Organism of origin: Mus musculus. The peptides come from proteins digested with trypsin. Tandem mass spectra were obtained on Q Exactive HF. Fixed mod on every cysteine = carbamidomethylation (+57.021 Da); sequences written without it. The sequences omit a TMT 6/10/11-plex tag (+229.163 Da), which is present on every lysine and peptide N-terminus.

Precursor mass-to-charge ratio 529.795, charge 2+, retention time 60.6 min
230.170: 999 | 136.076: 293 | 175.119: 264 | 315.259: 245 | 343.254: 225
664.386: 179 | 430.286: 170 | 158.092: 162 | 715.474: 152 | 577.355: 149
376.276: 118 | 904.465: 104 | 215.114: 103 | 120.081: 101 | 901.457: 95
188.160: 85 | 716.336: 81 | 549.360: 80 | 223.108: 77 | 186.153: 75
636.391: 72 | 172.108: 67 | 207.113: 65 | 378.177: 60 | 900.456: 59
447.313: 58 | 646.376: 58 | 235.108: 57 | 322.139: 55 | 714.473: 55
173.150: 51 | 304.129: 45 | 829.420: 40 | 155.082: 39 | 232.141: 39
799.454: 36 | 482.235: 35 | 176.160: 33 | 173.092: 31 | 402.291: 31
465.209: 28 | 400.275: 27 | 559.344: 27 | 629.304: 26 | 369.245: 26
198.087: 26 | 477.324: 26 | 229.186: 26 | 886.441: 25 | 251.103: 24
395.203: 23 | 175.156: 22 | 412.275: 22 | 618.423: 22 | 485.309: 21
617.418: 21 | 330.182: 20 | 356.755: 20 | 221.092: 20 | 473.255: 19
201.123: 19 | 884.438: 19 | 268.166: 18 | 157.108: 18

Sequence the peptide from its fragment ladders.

Since the precursor at m/z 529.795 has charge 2+, its neutral mass is 1057.575 Da.

Stepping through the y ions from the C-terminus, beginning from water plus a proton (19.018):
y1 175.119: +156.101 = R
y2 232.141: +57.022 = G
y3 395.203: +163.062 = Y
y4 482.235: +87.032 = S
y5 629.304: +147.069 = F
y6 716.336: +87.032 = S
Remainder from the last y ion to MH+: 342.25 = L/I with the terminal +229.16

b series, N-terminal end first, starting from the mass of a proton (1.007):
b1 343.254: +342.247 = L/I with the terminal +229.16
b2 430.286: +87.032 = S
b3 577.355: +147.069 = F
b4 664.386: +87.031 = S
From: last b ion; to: whole peptide (MH+ - H2O); difference: 376.19 = a gap, not read here

The match is LSFSYGR (calculated mass 1057.576 Da). The steps do not tell L from I, so the letters chosen there are not shown by the ladders.

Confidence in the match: very high, 99%
Labelled peaks:
175.119,y1
232.141,y2
395.203,y3
482.235,y4
629.304,y5
716.336,y6
343.254,b1
430.286,b2
577.355,b3
664.386,b4
157.108,y1-H2O
158.092,y1-NH3
215.114,y2-NH3
378.177,y3-NH3
465.209,y4-NH3
412.275,b2-H2O
559.344,b3-H2O
646.376,b4-H2O
315.259,a1
402.291,a2
549.360,a3
636.391,a4
207.113,SF-CO internal
221.092,YG internal
223.108,SY-CO internal
235.108,SF internal
251.103,SY internal
304.129,SFS-H2O internal
322.139,SFS internal
120.081,imm(F)
136.076,imm(Y)
230.170,cleaved tag